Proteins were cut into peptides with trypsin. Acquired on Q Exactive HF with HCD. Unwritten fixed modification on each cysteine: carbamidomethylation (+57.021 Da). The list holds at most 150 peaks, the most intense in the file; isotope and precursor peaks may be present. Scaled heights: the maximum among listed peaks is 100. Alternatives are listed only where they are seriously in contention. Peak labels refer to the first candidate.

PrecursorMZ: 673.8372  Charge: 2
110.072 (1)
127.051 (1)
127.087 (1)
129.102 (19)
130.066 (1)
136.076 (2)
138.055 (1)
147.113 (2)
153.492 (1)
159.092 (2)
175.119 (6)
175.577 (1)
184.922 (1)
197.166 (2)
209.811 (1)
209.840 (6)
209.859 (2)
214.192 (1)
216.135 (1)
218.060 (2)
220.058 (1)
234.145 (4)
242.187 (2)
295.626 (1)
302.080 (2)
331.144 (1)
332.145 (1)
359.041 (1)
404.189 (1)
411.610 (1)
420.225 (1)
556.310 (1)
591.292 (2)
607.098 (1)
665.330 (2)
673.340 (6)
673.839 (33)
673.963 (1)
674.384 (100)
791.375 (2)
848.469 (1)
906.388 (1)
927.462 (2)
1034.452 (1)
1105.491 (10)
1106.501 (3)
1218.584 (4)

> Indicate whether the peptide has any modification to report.
Modifications to report: none.

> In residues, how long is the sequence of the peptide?
Number of residues: 12.

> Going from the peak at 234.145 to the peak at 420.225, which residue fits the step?
That is a gap of 186.080, so it matches tryptophan (W) (residue mass 186.079).

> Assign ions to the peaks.
y1 +K 147.113
y2 +S 234.145
y3 +W 420.225
y5 +GN 591.292
y7 +AE 791.375
y8 +D 906.388
y9 +Q 1034.452
y10 +A 1105.491
y11 +I 1218.584
b2 +KI 242.187
b5 +AQD 556.310
b9 927.462
y1-H2O 129.102
y2-H2O 216.135
a2 214.192
parent-NH3 2+ 665.330
parent 2+ 673.839
Imm-W 159.092
y10 isotope 1106.501

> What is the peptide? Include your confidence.
KIAQDAEGNWSK, probability 99%

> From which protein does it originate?
Glycine--tRNA ligase beta subunit (glyS, A0A3S6QPF7, Liquorilactobacillus hordei), residues 77 to 88.

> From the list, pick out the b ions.
b2, b5 and b9.

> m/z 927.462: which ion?
Peak at m/z 927.462, assigned b9: the first 9 residues (KIAQDAEGN), charge 1+.

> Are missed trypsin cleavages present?
Number missed: 1, directly after K1.